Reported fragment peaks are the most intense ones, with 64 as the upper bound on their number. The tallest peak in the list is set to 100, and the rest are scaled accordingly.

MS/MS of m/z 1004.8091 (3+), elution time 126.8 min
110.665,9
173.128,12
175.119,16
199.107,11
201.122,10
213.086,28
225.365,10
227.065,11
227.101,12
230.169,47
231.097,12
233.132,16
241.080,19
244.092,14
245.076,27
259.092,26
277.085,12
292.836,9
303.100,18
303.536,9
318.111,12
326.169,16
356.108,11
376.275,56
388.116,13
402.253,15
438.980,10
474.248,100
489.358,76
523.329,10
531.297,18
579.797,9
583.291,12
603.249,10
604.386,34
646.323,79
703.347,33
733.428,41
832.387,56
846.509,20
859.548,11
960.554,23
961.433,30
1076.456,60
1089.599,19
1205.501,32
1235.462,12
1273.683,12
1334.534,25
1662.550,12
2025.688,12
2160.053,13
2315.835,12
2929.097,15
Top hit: [TMT6plex]-ATEDGEEDEEM[Oxidation]IESIENLEDLK[TMT6plex]
Conf.: firm
Calculated mass: 3011.4058 Da; Share of listed intensity explained: 67%; Protein: DNA replication licensing factor MCM2 (MCM2, P49736); Organism: Homo sapiens
Peak assignments: 173.128 -> int(SI-CO), 201.122 -> int(SI), 213.086 -> int(TE-H2O), 227.065 -> int(ED-H2O), 230.169 -> tag ion, 231.097 -> int(TE), 241.080 -> int(EE-H2O), 244.092 -> int(EN), 245.076 -> int(ED), 259.092 -> int(EE), 277.085 -> int(EM[Oxidation]), 376.275 -> y1+, 402.253 -> b2+, 489.358 -> y2+, 531.297 -> b3+, 604.386 -> y3+, 646.323 -> b4+, 703.347 -> b5+, 733.428 -> y4+, 832.387 -> b6+, 846.509 -> y5+, 960.554 -> y6+, 961.433 -> b7+, 1076.456 -> b8+, 1089.599 -> y7+, 1205.501 -> b9+, 1334.534 -> b10+

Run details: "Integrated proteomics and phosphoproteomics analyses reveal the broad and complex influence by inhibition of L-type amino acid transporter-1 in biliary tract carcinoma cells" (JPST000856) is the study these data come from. The sample is from Homo sapiens. Experimental condition: strain: HuCCT1; material: biliary tract cancer cells; extract: whole proteome. The enzyme used for digestion was trypsin. MS used: Q Exactive.